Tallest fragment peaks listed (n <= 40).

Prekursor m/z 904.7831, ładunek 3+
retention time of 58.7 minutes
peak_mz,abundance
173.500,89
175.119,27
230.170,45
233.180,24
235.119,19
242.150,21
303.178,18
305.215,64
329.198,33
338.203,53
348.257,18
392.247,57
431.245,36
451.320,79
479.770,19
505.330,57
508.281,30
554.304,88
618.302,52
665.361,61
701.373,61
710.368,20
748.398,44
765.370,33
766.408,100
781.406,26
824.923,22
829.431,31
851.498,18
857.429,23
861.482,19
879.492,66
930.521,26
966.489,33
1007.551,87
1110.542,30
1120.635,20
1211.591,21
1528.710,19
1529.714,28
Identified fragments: 175.119 y1; 303.178 y2; 618.302 y5; 765.370 y6; 392.247 b1; 505.330 b2; 665.361 b3; 766.408 b4; 879.492 b5; 1007.551 b6; 1120.635 b7; 554.304 y5-CH4SO; 701.373 y6-CH4SO; 829.431 y7-CH4SO; 966.489 y8-CH4SO; 1110.542 y10-CH4SO; 1211.591 y11-CH4SO; 1528.710 y14-CH4SO; 748.398 b4-H2O; 861.482 b5-H2O; 851.498 a5; 305.215 cleaved tag; 1529.714 y14-CH4SO isotope
Best match: (+304.21)-SIC(+57.02)TLQITDTTGSHQFPAM(+15.99)QR 99%
Modifications: a TMTpro tag on the N-terminus, carbamidomethylation on C3 and oxidation on M19 | Elemental formula: C108[13C]7H187N31[15N]2O38S2 | Backbone bonds with an ion: 11 of 20 | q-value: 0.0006 | Precursor neutral mass: 2711.327 Da | Order taken from the database: T8-Q15, P17-M19

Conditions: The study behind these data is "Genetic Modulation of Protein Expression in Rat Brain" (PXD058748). In terms of species, the sample is from Rattus norvegicus. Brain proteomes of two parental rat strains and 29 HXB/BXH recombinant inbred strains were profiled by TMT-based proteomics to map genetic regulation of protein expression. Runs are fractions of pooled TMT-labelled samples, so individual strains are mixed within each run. Experimental condition: material: whole brain. enzyme=trypsin. Fragmentation was carried out by HCD, with Orbitrap Fusion as the instrument.